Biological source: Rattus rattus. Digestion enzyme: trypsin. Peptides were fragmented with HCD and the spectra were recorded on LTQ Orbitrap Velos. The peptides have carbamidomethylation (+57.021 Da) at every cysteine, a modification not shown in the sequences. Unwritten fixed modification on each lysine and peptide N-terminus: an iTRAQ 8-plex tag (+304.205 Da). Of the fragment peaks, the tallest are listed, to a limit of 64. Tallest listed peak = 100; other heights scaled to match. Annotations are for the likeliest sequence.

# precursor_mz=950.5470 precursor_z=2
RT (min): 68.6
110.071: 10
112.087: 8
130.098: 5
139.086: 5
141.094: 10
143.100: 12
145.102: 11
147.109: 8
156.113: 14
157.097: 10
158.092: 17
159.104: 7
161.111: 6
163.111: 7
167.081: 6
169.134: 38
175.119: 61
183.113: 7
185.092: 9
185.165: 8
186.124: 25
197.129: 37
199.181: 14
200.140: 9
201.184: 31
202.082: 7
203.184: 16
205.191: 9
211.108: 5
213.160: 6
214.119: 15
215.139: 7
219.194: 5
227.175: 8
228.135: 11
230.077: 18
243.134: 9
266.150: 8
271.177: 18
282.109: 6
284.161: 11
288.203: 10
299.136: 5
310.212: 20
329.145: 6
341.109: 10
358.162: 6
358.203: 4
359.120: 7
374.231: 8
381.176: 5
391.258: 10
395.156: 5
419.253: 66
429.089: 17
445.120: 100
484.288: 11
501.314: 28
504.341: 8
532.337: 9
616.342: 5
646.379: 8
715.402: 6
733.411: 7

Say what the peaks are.
112.087 Imm-R-NH3, 158.092 y_1-NH3+, 175.119 y_1+, 266.150 int. SPV-H2O, 271.177 y_2-NH3+, 284.161 int. SPV, 288.203 y_2+, 299.136 int. NSP, 310.212 int. PVL, 329.145 int. DNV, 341.109 int. EDN-H2O, 358.162 int. LED, 359.120 int. EDN, 391.258 a_1+, 419.253 b_1+, 484.288 y_4-NH3+, 501.314 y_4+, 504.341 a_2+, 532.337 b_2+, 616.342 y_5+, 646.379 b_3+, 715.402 b_4-H2O+, 733.411 b_4+

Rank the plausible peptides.
* NLNSPVLLEDNVIR [90%]

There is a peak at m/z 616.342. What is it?
What appears at m/z 616.342 is y_5+, namely the last 5 residues (DNVIR), charge 1+.

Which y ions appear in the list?
y1, y2, y4 and y5.

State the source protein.
Similar to GPI7 (Predicted) (Pigg, A6KPG3, Rattus norvegicus), residues 136 to 149.

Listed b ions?
b1, b2, b3 and b4.